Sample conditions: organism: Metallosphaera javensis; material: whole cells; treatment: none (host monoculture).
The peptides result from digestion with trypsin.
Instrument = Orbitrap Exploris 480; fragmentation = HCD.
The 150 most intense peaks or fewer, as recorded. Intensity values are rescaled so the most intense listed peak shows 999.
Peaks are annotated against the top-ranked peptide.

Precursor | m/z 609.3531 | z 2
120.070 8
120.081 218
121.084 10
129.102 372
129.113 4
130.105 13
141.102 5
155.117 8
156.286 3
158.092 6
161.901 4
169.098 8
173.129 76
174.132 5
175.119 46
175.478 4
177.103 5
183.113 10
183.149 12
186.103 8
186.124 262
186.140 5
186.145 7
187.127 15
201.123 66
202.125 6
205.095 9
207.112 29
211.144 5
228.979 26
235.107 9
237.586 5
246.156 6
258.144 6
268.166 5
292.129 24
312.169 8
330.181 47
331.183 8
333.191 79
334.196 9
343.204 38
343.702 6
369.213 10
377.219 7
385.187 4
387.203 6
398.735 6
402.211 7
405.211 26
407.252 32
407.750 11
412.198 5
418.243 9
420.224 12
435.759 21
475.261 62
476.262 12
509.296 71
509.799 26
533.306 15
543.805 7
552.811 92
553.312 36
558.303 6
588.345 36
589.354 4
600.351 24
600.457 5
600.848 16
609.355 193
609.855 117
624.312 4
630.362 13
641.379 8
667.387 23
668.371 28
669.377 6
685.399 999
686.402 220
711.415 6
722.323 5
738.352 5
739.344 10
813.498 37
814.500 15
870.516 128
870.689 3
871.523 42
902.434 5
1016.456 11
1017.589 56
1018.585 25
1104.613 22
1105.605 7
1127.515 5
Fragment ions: [(120.081, "imm F"), (121.084, "imm F isotope"), (129.113, "imm R"), (158.092, "y1-17"), (173.129, "a2"), (174.132, "a2 isotope"), (175.119, "y1"), (177.103, "int. FG-28"), (183.113, "b2-18"), (183.149, "int. PI-28"), (186.124, "int. GK"), (187.127, "int. GK isotope"), (201.123, "b2"), (202.125, "b2 isotope"), (205.095, "int. FG"), (207.112, "int. SF-28"), (211.144, "int. PI"), (235.107, "int. SF"), (246.156, "y2"), (268.166, "int. PIG"), (292.129, "int. SFG"), (330.181, "b3-18"), (331.183, "b3-18 isotope"), (333.191, "int. FGK"), (334.196, "int. FGK isotope"), (343.204, "y7(2+)"), (343.702, "y7(2+) isotope"), (369.213, "int. PIGT"), (377.219, "a4"), (387.203, "b4-18"), (398.735, "y8-17(2+)"), (405.211, "b4"), (407.252, "y8(2+)"), (407.750, "y8(2+) isotope"), (418.243, "y4"), (420.224, "int. SFGK"), (435.759, "y9(2+)"), (475.261, "y5"), (476.262, "y5 isotope"), (509.296, "y10(2+)"), (509.799, "y10(2+) isotope"), (533.306, "b5"), (543.805, "y11-18(2+)"), (552.811, "y11(2+)"), (553.312, "y11(2+) isotope"), (588.345, "y6"), (589.354, "y6 isotope"), (600.351, "precursor-18(2+)"), (600.848, "precursor-18(2+) isotope"), (609.355, "precursor(2+)"), (609.855, "precursor(2+) isotope"), (630.362, "b6"), (667.387, "y7-18"), (668.371, "y7-17"), (669.377, "y7-17 isotope"), (685.399, "y7"), (686.402, "y7 isotope"), (813.498, "y8"), (814.500, "y8 isotope"), (870.516, "y9"), (871.523, "y9 isotope"), (1017.589, "y10"), (1018.585, "y10 isotope"), (1104.613, "y11")]
Suggested sequence: LSFGKPIGTAAR (confident, 99%)
Modifications: none
Theoretical neutral mass: 1216.6928 Da
Error: -1.0 ppm
Share of listed intensity explained: 86%
Cleavages seen: 10 of 11
Measured neutral mass: 1216.692 Da
Stretches of unproven order: T9-A10